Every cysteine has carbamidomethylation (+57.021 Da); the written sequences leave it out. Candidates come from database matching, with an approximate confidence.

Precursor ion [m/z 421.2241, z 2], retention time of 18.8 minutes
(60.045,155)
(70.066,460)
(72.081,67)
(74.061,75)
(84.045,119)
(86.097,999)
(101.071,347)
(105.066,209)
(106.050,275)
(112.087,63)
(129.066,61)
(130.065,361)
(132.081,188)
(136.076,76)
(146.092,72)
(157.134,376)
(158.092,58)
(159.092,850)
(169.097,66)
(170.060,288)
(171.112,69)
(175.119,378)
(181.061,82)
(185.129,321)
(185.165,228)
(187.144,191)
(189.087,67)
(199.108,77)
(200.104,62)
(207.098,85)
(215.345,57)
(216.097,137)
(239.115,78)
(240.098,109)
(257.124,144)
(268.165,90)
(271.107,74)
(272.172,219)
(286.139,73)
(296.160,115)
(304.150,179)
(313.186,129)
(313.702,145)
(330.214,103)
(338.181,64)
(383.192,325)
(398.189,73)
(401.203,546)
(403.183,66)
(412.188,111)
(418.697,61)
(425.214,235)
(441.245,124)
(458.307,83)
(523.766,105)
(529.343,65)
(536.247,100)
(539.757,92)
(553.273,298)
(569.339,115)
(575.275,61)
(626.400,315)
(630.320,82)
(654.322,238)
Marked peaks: 106.050 y1; 207.098 y2; 304.150 y3; 401.203 y4; 185.129 b2; 313.186 b3; 441.245 b4; 189.087 y2-H2O; 286.139 y3-H2O; 383.192 y4-H2O; 296.160 b3-NH3; 157.134 a2; 425.214 int AQQP; 60.045 immonium S; 70.066 immonium P; 74.061 immonium T; 84.045 immonium Q-NH3; 86.097 immonium L/I; 101.071 immonium Q
Match: LAQQPPTS
Confidence in the match: 0.99
Competing matches: -
Modified residues: none
Theoretical neutral mass: 840.4341 Da
Error: -0.6 ppm
Matched intensity: 43%
Bonds covered: 6 of 7
From protein: Serine protease, heat shock protein (FRAAL0094, Q0RUG4)
Protein positions: 365-372
Species: Frankia alni
Measured neutral mass: 840.434 Da
Order not shown by the fragments: L1-A2

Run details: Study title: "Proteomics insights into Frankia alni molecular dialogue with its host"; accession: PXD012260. Species: Frankia alni ACN14a. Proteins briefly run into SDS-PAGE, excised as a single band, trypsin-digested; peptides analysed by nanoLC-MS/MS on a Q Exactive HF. Recorded for this sample: strain: ACN14a. The enzyme used for digestion was trypsin.